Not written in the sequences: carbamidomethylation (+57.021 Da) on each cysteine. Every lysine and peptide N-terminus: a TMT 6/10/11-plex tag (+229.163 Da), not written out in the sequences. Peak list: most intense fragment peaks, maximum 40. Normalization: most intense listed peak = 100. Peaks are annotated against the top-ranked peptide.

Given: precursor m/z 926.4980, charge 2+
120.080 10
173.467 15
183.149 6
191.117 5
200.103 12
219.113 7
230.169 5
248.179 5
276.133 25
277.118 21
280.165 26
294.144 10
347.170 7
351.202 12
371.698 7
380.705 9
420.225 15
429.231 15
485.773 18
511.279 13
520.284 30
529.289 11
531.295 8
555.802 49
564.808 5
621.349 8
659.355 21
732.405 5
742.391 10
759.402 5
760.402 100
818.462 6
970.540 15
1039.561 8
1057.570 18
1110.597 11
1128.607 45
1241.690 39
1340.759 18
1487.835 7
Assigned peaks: 294.144 [y2], 531.295 [b3], 659.355 [b4], 760.402 [b5], 970.540 [b7], 1057.570 [b8], 1128.607 [b9], 1241.690 [b10], 1340.759 [b11], 1487.835 [b12], 276.133 [y2-H2O], 277.118 [y2-NH3], 347.170 [y3-H2O], 742.391 [b5-H2O], 1039.561 [b8-H2O], 1110.597 [b9-H2O], 732.405 [a5], 191.117 [internal FA-CO], 200.103 [internal AQ], 219.113 [internal FA], 120.080 [imm. F], 230.169 [tag ion]
Peptide candidates: {"TAEQTPLSALVFAQF": 0.90}
Modifications: only the fixed ones | Error: -9.0 ppm | Neutral mass: 1850.981 Da | Cleavage: one end was not made by the enzyme | Order taken from the database: T1-E3, P6-L7, Q14-F15

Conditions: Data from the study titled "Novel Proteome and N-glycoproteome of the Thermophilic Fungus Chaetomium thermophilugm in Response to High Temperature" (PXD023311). The sample analysed here came from Thermochaetoides thermophila. Experimental condition: strain: CGMCC 3.17990; material: mycelium; medium: CCM medium; time: 3 days growth; temperature: 30, 50 and 55 °C mixed in one TMT set; fraction: 13. Digestion: trypsin. Spectra were acquired by HCD fragmentation; the instrument was Q Exactive Plus.